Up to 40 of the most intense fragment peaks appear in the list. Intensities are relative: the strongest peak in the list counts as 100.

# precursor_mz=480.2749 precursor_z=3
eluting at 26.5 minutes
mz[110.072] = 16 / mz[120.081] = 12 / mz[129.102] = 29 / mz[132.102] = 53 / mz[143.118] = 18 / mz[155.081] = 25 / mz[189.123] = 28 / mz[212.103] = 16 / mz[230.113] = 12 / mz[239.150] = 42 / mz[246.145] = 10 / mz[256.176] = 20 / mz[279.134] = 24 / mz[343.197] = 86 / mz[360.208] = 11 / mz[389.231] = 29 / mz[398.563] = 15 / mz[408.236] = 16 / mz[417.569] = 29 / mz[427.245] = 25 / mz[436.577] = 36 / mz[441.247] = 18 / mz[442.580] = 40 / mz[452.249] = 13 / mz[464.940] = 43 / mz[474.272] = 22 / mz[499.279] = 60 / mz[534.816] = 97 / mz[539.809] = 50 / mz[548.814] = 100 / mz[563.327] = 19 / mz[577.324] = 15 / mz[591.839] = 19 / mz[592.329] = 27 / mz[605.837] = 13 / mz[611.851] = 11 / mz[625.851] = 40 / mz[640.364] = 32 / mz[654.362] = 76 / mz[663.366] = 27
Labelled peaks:
| m/z | ion |
|---|---|
| 132.10 | y1 +L |
| 189.12 | y2 +G |
| 246.15 | y3 +G |
| 343.20 | y4 +P |
| 592.33 | y12++ |
| 256.18 | b2 +VR |
| 499.28 | b9++ |
| 548.81 | b10++ +V |
| 625.85 | b12++ +PG |
| 654.36 | b13++ +G |
| 239.15 | b2-NH3 |
| 120.08 | b2-NH3++ |
| 539.81 | b10-H2O++ |
| 474.27 | parent-H2O+++ |
| 155.08 | internal PG |
| 212.10 | internal PGG |
Proposed sequence: VRPGSSREKVPGGL
How sure: probable
PTMs: none
Formula: C61H107N21O19
Monoisotopic mass: 1437.8052 Da
Bond coverage: 6 of 13
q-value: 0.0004
From protein: YLP motif-containing protein 1 (YLPM1, P49750)
Species: Homo sapiens

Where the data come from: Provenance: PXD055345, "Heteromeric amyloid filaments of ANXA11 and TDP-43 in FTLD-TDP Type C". Sample from Homo sapiens. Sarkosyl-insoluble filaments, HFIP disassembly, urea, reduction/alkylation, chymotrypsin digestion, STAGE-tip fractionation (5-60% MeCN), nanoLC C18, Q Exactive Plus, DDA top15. Sample details: material: prefrontal cortex, sarkosyl-insoluble filament extract; clinical group: FTLD-TDP type C; extract: sarkosyl-insoluble, chymotrypsin digest; fraction: 3. Peptides were generated by digestion with chymotrypsin. Mass spectrometer Q Exactive Plus, fragmentation HCD.